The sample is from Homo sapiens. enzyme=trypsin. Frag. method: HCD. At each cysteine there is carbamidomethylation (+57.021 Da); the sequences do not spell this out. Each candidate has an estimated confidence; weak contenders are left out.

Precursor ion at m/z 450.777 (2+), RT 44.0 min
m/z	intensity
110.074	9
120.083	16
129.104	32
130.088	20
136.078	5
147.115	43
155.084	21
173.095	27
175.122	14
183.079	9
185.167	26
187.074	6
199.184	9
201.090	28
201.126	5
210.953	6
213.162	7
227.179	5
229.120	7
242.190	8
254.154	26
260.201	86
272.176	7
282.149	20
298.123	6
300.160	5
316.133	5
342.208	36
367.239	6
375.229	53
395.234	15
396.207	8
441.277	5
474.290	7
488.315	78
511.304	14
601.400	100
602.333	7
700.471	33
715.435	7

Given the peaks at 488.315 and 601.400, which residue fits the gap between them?
That is a gap of 113.085, so it matches leucine or isoleucine (L/I) (residue mass 113.084).

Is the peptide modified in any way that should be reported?
Yes, it carries deamidation on N6.

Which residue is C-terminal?
K, that is, lysine.

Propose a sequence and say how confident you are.
EAVLLN(+0.98)LK
Confidence in the match: 99%

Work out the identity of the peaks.
y1+ +K: 147.115
y2+ +L: 260.201
y3+ +N(+0.98): 375.229
y4+ +L: 488.315
y5+ +L: 601.400
y6+ +V: 700.471
b2+ +EA: 201.090
b3+ +V: 300.160
y1-H2O+: 129.104
y1-NH3+: 130.088
y2-H2O+: 242.190
b2-H2O+: 183.079
b3-H2O+: 282.149
b4-H2O+: 395.234
a2+: 173.095
internal VL-CO: 185.167
internal LL-CO: 199.184
internal LN(+0.98)-CO: 201.126
internal VL: 213.162
internal LL: 227.179
internal LN(+0.98): 229.120
internal LLN(+0.98): 342.208
internal VLLN(+0.98): 441.277